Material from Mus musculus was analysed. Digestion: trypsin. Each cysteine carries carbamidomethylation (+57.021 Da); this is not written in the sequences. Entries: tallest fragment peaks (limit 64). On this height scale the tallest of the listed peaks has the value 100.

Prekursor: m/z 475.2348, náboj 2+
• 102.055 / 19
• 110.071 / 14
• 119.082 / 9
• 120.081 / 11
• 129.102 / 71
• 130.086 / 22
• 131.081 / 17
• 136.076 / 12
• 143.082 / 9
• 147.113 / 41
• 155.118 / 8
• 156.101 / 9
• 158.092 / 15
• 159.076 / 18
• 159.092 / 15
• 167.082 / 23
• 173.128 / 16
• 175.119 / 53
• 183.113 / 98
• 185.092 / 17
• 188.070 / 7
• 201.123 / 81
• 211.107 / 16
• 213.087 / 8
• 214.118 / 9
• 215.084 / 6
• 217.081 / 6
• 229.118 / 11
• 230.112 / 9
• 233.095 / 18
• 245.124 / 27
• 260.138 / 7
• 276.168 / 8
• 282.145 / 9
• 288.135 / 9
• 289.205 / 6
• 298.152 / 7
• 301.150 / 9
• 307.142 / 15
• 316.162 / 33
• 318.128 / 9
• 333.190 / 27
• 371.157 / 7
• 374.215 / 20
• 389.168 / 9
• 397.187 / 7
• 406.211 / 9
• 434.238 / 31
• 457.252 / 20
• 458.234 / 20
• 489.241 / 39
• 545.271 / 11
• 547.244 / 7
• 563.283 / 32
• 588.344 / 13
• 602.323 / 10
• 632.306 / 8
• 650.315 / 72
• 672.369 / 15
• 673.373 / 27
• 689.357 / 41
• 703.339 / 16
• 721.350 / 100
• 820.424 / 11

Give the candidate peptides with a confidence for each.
{"EVASETWK": "99%"}

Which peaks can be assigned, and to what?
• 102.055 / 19 a1
• 110.071 / 14 none
• 119.082 / 9 none
• 120.081 / 11 none
• 129.102 / 71 y1-H2O
• 130.086 / 22 y1-NH3
• 131.081 / 17 int(AS-CO)
• 136.076 / 12 none
• 143.082 / 9 none
• 147.113 / 41 y1
• 155.118 / 8 none
• 156.101 / 9 none
• 158.092 / 15 none
• 159.076 / 18 int(AS)
• 159.092 / 15 imm(W)
• 167.082 / 23 none
• 173.128 / 16 none
• 175.119 / 53 none
• 183.113 / 98 none
• 185.092 / 17 none
• 188.070 / 7 none
• 201.123 / 81 a2
• 211.107 / 16 b2-H2O
• 213.087 / 8 none
• 214.118 / 9 none
• 215.084 / 6 none
• 217.081 / 6 int(SE)
• 229.118 / 11 b2
• 230.112 / 9 none
• 233.095 / 18 none
• 245.124 / 27 none
• 260.138 / 7 int(TW-CO)
• 276.168 / 8 none
• 282.145 / 9 y4 2+
• 288.135 / 9 int(TW)
• 289.205 / 6 none
• 298.152 / 7 none
• 301.150 / 9 none
• 307.142 / 15 none
• 316.162 / 33 y2-NH3
• 318.128 / 9 int(SET)
• 333.190 / 27 y2
• 371.157 / 7 none
• 374.215 / 20 none
• 389.168 / 9 int(ASET)
• 397.187 / 7 none
• 406.211 / 9 none
• 434.238 / 31 y3
• 457.252 / 20 none
• 458.234 / 20 none
• 489.241 / 39 none
• 545.271 / 11 y4-H2O
• 547.244 / 7 none
• 563.283 / 32 y4
• 588.344 / 13 none
• 602.323 / 10 none
• 632.306 / 8 y5-H2O
• 650.315 / 72 y5
• 672.369 / 15 none
• 673.373 / 27 none
• 689.357 / 41 none
• 703.339 / 16 y6-H2O
• 721.350 / 100 y6
• 820.424 / 11 y7

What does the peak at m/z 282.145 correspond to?
m/z 282.145 is due to y4 2+, that is, the last 4 residues (ETWK), charge 2+.